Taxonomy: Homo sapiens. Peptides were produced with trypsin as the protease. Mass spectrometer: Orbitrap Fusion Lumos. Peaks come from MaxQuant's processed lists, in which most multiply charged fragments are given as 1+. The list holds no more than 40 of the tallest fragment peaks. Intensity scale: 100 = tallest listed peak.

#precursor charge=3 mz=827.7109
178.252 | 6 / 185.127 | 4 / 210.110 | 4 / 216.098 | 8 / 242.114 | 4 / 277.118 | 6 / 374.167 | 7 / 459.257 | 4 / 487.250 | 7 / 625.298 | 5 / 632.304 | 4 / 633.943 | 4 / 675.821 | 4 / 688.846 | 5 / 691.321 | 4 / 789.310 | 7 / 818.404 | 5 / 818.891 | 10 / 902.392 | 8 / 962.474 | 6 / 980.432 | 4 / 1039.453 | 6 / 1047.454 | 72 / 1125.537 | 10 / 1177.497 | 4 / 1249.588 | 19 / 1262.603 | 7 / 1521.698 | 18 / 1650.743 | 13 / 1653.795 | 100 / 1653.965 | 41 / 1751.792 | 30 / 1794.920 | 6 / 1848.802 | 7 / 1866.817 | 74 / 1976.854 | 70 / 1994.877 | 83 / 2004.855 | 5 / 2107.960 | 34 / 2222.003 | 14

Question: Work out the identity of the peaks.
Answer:
185.127	y1 +R[+10.0083]
789.310	y6
902.392	y7 +L
1039.453	y8 +H
1249.588	y10 +PL
625.298	y10^2
675.821	y11^2 +T
1521.698	y13 +GN
1650.743	y14 +E
1751.792	y15 +T
1866.817	y16 +D
1994.877	y17 +Q
2107.960	y18 +I
2222.003	y19 +N
374.167	b4
487.250	b5 +I
1848.802	y16-H2O
1976.854	y17-H2O
242.114	b3-H2O
459.257	a5
216.098	TN internal

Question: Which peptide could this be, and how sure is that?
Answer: ASTNIQDTEGNTPLHLAC[+57.0215]DEER[+10.0083]
Confidence: 99%
Runners-up: n/a